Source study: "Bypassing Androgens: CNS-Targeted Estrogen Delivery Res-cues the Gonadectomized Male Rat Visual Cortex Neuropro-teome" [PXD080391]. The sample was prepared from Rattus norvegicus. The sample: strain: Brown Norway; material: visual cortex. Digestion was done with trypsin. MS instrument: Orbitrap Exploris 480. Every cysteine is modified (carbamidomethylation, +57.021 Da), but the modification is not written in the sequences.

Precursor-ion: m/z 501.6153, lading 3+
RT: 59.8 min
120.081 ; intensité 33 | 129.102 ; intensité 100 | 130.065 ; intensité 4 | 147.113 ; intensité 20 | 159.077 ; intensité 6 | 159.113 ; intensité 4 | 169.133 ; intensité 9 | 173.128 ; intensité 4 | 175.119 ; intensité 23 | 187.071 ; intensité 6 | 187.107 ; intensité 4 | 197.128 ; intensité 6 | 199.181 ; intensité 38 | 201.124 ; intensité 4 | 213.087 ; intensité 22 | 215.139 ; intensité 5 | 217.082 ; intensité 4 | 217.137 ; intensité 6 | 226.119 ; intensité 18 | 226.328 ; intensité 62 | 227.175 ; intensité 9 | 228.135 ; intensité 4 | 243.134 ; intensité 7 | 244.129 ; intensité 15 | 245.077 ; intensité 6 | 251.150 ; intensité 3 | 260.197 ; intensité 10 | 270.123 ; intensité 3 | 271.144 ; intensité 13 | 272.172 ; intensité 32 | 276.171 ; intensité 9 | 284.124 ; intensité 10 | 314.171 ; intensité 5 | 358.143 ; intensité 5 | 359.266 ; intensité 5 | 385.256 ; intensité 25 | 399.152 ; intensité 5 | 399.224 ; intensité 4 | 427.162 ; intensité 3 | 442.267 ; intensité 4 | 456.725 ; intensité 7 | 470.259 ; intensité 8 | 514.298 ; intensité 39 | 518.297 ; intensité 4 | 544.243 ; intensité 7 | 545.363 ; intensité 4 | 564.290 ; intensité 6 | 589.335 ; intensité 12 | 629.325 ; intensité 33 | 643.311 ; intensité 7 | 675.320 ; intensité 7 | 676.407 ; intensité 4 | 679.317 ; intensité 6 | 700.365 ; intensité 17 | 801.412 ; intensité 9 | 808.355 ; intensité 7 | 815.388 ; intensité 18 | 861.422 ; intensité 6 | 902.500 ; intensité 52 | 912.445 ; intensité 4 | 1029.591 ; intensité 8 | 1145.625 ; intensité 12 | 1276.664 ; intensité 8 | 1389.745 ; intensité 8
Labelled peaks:
* 129.10 = y1-H2O
* 147.11 = y1
* 199.18 = a2
* 227.18 = b2
* 260.20 = y2
* 358.14 = internal PEM
* 359.27 = y3
* 544.24 = internal PEMSV
* 545.36 = y5
* 643.31 = internal PEMSVV
* 676.41 = y6
* 902.50 = y8
* 1145.63 = y10
* 1276.66 = y11
* 1389.75 = y12
Peptide: ILMDKPEMSVVLK
Confidence in the match: 99%
Calculated mass: 1501.8248 Da
Bonds covered: 9 of 12
Source protein: Aminopeptidase (Npepps, F1M9V7)
Protein positions: 560-572
Neutral mass: 1501.824 Da
Probable second peptide in the scan: FKLEAPDADELPR, charge 3, m/z 500.93; its peaks: y1 175.12, y2 272.17, b2 276.17, y3 385.26, y4 514.30, b4 518.30, b5 589.34, y5 629.33, y6 700.37, b7 801.41, y7 815.39, y8 912.45